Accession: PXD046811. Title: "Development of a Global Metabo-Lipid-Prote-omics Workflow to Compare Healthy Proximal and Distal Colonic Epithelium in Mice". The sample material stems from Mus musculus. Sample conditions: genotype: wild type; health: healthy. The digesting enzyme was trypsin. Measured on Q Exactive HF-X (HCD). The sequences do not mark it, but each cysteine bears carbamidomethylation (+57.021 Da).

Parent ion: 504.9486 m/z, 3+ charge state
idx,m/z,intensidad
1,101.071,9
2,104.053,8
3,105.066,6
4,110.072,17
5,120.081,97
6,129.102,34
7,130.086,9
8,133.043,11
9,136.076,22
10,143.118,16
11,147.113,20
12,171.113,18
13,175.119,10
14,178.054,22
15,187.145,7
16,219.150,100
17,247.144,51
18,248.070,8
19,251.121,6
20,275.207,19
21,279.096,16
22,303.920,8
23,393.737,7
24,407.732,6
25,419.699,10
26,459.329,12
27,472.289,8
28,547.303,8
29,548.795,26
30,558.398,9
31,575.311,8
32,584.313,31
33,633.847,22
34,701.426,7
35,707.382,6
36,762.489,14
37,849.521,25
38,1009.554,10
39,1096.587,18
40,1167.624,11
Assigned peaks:
- 147.113: y1 +K
- 275.207: y2 +K
- 459.329: y4 +AI
- 558.398: y5 +V
- 762.489: y7 +GF
- 849.521: y8 +S
- 1009.554: y9 +C
- 1096.587: y10 +S
- 548.795: y10++
- 1167.624: y11 +A
- 584.313: y11++
- 633.847: y12++ +V
- 707.382: y13++ +F
- 247.144: b2 +VF
- 129.102: y1-H2O
- 130.086: y1-NH3
- 575.311: y11-H2O++
- 219.150: a2
- 143.118: VA-CO internal
- 171.113: VA internal
- 248.070: SC internal
- 120.081: F immonium
- 133.043: C(cam) immonium
Peptide matches: {"VFVASCSGFVAIKK": 0.99}
Elemental formula: C70H113N17O18S | Calculated monoisotopic mass: 1511.8170 Da | Precursor mass error: +4.6 ppm | Cleavages seen: 11 of 13 | Species: Mus musculus | Observed mass: 1511.824 Da | Order not shown by the fragments: G8-F9, A11-I12